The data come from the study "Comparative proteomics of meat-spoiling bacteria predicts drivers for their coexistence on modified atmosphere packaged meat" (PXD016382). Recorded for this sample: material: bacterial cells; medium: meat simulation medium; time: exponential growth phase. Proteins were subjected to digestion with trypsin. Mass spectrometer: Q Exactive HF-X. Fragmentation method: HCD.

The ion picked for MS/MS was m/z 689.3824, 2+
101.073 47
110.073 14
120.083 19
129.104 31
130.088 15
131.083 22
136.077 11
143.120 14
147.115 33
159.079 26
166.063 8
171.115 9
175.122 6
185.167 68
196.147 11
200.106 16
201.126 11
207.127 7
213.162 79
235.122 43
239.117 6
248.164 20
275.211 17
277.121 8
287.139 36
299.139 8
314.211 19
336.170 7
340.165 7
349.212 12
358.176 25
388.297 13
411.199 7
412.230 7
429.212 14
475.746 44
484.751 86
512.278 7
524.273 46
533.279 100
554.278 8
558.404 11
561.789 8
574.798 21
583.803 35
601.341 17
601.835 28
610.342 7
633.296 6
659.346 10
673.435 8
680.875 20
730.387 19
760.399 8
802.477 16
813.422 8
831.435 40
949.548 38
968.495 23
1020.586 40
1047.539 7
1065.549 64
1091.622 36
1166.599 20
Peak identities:
- 101.07: immonium Q
- 1020.59: y9
- 949.55: y8
- 1091.62: y10
- 287.14: b3
- 147.12: y1
- 129.10: y1-H2O
- 601.84: y11-NH3^2
- 159.08: b2
- 358.18: b4
- 131.08: a2
- 120.08: immonium F
- 601.34: y11-H2O^2
- 275.21: y2
- 802.48: y7
- 130.09: y1-NH3
- 429.21: b5
- 388.30: y3
- 558.40: y5
- 673.44: y6
- 610.34: y11^2
- 340.17: b4-H2O
- 411.20: b5-H2O
Peptide: SAQAAFEDAVIKK
Reliability: near certain
Next best: n/a
Monoisotopic mass: 1376.7300 Da; Explained intensity: 35%; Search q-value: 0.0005; Protein match: Trigger factor (tig, A0AB35FYB7); Taxon: Leuconostoc gelidum; Cleavage: one end was not made by the enzyme